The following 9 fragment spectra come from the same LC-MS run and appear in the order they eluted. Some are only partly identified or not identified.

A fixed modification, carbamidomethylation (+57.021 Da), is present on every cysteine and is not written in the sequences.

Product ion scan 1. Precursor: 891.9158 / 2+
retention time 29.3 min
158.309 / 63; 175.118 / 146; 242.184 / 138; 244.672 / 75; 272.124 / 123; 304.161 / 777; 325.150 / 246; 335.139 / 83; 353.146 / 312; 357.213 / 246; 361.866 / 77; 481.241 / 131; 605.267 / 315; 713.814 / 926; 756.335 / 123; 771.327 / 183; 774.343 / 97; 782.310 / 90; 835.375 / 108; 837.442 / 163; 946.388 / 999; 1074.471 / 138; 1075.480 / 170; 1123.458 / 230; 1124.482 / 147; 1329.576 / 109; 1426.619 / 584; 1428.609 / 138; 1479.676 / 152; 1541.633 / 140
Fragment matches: 175.118 = y1 | 304.161 = y2 | 605.267 = y4 | 946.388 = y7 | 1074.471 = y8 | 1329.576 = y11 | 1426.619 = y12 | 713.814 = y12^2 | 1541.633 = y13 | 771.327 = y13^2 | 835.375 = y14^2 | 242.184 = b2 | 357.213 = b3 | 837.442 = b8 | 1479.676 = b13 | 353.146 = int. PD[-18.0106]AS | 481.241 = int. PD[-18.0106]ASK | 1075.480 = y8 isotope
Call: IKDPD[-18.0106]ASKPEDWDER
Estimated probability: 70%
Also possible: IKDPDAS[-18.0106]KPEDWDER 15%

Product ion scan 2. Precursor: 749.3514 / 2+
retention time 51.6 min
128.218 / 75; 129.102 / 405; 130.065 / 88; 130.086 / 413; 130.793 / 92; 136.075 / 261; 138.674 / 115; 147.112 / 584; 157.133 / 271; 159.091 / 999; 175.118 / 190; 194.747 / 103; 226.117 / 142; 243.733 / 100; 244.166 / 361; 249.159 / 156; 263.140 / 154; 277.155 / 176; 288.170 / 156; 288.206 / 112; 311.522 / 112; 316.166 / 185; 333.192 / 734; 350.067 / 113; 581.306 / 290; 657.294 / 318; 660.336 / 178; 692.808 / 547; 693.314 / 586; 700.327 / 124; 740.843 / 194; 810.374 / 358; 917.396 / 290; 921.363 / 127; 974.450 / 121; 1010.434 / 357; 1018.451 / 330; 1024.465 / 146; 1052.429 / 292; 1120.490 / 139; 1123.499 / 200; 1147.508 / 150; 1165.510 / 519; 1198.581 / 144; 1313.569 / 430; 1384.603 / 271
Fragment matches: 147.112 = y1 | 333.192 = y2 | 581.306 = y4 | 810.374 = y6 | 1313.569 = y10 | 657.294 = y10^2 | 1384.603 = y11 | 692.808 = y11^2 | 917.396 = b8 | 1018.451 = b9 | 1165.510 = b10 | 129.102 = y1-H2O | 130.086 = y1-NH3 | 316.166 = y2-NH3 | 1147.508 = b10-H2O | 157.133 = a2 | 740.843 = parent-NH3^2 | 136.075 = immonium Y | 159.091 = immonium W | 693.314 = y11^2 isotope
Call: IAD[-18.0106]DKYNDTFWK
Estimated probability: 45%
Also possible: IADD[-18.0106]KYNDTFWK 45%

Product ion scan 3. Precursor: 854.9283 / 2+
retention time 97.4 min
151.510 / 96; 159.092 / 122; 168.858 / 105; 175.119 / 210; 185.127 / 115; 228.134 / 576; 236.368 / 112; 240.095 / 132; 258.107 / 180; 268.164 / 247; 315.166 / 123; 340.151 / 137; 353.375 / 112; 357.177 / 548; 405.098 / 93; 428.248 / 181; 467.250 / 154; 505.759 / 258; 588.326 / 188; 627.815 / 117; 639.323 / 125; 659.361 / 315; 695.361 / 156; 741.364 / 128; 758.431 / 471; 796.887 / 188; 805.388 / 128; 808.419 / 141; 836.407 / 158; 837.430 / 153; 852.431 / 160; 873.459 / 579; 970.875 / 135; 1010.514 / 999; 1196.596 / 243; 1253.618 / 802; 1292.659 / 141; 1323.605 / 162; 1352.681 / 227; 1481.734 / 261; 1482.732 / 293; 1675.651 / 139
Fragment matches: 175.119 = y1 | 588.326 = y5 | 659.361 = y6 | 758.431 = y7 | 873.459 = y8 | 1010.514 = y9 | 505.759 = y9^2 | 1196.596 = y10 | 1253.618 = y11 | 1352.681 = y12 | 1481.734 = y13 | 741.364 = y13^2 | 805.388 = y14^2 | 228.134 = b2 | 357.177 = b3 | 836.407 = b7 | 796.887 = y14-NH3^2 | 340.151 = b3-NH3 | 258.107 = int. QE | 159.092 = immonium W | 1482.732 = y13 isotope
Call: VQEVGWHDVAGWLGR
Estimated probability: 99%
Mods: none
Elemental formula: C78H113N23O21
Explained intensity: 71%
Termini: one end was not made by the enzyme
Residues whose order the peaks leave open: G11-G14

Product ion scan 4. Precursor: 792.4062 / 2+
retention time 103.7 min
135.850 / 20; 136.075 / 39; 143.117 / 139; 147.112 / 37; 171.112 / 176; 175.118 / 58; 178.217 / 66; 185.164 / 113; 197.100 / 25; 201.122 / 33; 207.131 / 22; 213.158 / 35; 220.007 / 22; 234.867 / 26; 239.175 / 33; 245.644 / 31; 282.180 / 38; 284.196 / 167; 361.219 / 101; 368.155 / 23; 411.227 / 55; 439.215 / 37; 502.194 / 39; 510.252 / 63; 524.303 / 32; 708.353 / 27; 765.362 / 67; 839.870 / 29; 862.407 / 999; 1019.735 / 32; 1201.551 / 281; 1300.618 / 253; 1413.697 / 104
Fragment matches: 175.118 = y1 | 361.219 = y3 | 765.362 = y7 | 862.407 = y8 | 1201.551 = y11 | 1300.618 = y12 | 1413.697 = y13 | 171.112 = b2 | 284.196 = b3 | 143.117 = a2 | 185.164 = int. VL-CO | 213.158 = int. VL | 439.215 = int. VD[-18.0106]LE | 502.194 = int. PGTMD
Call: AVLVD[-18.0106]LEPGTMDSVR
Estimated probability: 75%
Also possible: AVLVDLE[-18.0106]PGTMDSVR 10%

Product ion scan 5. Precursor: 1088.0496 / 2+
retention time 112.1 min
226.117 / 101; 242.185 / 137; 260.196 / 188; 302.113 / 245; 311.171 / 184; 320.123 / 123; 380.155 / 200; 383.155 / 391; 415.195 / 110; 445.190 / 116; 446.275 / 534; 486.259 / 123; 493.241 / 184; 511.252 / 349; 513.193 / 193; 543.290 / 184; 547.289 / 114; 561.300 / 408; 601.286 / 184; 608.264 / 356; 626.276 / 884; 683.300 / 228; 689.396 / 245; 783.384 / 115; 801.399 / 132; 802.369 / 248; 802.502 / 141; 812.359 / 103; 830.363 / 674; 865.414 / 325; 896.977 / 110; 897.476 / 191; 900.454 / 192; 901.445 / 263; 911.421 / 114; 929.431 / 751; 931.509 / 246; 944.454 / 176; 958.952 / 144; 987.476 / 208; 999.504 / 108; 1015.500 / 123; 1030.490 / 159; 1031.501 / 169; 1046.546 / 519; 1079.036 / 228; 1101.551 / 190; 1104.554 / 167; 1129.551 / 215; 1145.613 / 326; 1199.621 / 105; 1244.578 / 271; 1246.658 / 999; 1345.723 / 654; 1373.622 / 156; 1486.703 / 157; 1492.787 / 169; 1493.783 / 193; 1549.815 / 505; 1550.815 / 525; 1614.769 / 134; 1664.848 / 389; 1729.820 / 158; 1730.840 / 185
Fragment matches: 260.196 = y2 | 446.275 = y3 | 561.300 = y4 | 689.396 = y5 | 931.509 = y7 | 1046.546 = y8 | 1145.613 = y9 | 1246.658 = y10 | 1345.723 = y11 | 1492.787 = y12 | 1549.815 = y13 | 1664.848 = y14 | 896.977 = y15^2 | 1031.501 = y18^2 | 383.155 = b4 | 511.252 = b5 | 626.276 = b6 | 683.300 = b7 | 830.363 = b8 | 929.431 = b9 | 1030.490 = b10 | 1129.551 = b11 | 1244.578 = b12 | 1373.622 = b13 | 1486.703 = b14 | 1614.769 = b15 | 1729.820 = b16 | 865.414 = b16^2 | 242.185 = y2-H2O | 543.290 = y4-H2O | 493.241 = b5-H2O | 608.264 = b6-H2O | 812.359 = b8-H2O | 911.421 = b9-H2O | 802.369 = a8 | 1101.551 = a11 | 1079.036 = parent-H2O^2 | 302.113 = int. DW | 320.123 = int. DGF | 415.195 = int. DWI | 445.190 = int. TVDE | 897.476 = y15^2 isotope | 1493.783 = y12 isotope | 1550.815 = y13 isotope
Call: ID[-18.0106]GDKDGFVTVDELKDWIK
Estimated probability: 45%
Also possible: IDGD[-18.0106]KDGFVTVDELKDWIK 45%

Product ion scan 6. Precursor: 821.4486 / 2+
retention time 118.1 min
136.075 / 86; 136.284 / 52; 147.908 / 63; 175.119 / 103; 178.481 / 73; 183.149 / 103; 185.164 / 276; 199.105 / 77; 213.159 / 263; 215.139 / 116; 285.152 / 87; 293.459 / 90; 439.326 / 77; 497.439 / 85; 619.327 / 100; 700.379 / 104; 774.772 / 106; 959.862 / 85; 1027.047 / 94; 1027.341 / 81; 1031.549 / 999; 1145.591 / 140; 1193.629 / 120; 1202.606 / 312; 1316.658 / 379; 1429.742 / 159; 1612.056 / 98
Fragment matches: 175.119 = y1 | 1031.549 = y8 | 1145.591 = y9 | 1202.606 = y10 | 1316.658 = y11 | 1429.742 = y12 | 213.159 = b2 | 185.164 = a2
Call: LVINGNPIT[+27.9949]IFQER
Estimated probability: 35%
Also possible: anything else 65%

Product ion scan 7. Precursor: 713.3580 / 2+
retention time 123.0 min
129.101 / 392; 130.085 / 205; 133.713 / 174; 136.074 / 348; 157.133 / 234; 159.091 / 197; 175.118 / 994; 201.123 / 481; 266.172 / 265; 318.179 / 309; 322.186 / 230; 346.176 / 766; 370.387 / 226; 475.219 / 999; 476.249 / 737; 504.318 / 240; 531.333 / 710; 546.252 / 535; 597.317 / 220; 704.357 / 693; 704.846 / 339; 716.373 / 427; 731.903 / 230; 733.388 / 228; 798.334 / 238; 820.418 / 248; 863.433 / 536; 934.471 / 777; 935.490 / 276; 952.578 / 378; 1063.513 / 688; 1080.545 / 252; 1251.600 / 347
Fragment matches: 175.118 = y1 | 531.333 = y4 | 733.388 = y6 | 476.249 = y8^2 | 1080.545 = y9 | 597.317 = y10^2 | 346.176 = b3 | 475.219 = b4 | 546.252 = b5 | 1251.600 = b11 | 716.373 = y6-NH3 | 863.433 = y7-NH3 | 934.471 = y8-NH3 | 1063.513 = y9-NH3 | 318.179 = a3 | 704.357 = parent-H2O^2 | 704.846 = parent-NH3^2 | 201.123 = int. SL
Call: [+27.9949]-FGLEAFSDSLRR
Estimated probability: 90%
Mods: formylation on the N-terminus
Elemental formula: C63H96N18O20
Explained intensity: 72%
Residues whose order the peaks leave open: F1-G2, S7-D8, S9-R11

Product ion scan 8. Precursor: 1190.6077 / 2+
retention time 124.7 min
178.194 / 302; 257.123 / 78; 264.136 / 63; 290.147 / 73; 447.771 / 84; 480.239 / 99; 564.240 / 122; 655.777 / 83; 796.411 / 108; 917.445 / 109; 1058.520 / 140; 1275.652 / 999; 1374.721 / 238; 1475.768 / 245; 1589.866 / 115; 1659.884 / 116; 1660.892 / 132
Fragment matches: 480.239 = y4 | 1275.652 = y11 | 1374.721 = y12 | 1475.768 = y13 | 1659.884 = y15 | 257.123 = int. QQ | 1660.892 = y15 isotope
Call: GSQ[+0.9840]QYRALTVPELTQQVFDAK
Estimated probability: 45%
Also possible: GSQQ[+0.9840]YRALTVPELTQQVFDAK 40%; anything else 15%

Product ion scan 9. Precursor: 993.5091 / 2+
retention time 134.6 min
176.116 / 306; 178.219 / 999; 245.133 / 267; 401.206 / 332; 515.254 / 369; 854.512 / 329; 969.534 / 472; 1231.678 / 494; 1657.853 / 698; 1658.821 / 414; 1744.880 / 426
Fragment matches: 515.254 = y4 | 854.512 = y7 | 969.534 = y8 | 1231.678 = y10 | 1657.853 = y14 | 1744.880 = y15
Call: IQSPEAEYVDLLLNPER
Estimated probability: 90%
Mods: none
Elemental formula: C88H140N22O30
Explained intensity: 55%
Termini: one end was not made by the enzyme
Residues whose order the peaks leave open: I1-Q2, P4-E7, Y8-V9, N14-R17

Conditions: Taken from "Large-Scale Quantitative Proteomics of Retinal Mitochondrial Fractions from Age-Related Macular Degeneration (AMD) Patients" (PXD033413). Taxonomy: Homo sapiens. Conditions of this sample: material: retinal pigment epithelium, organelle-enriched fraction; clinical group: no AMD (Minnesota Grading System stage 1). Proteins were digested with trypsin. MS/MS acquired on Orbitrap Fusion Lumos.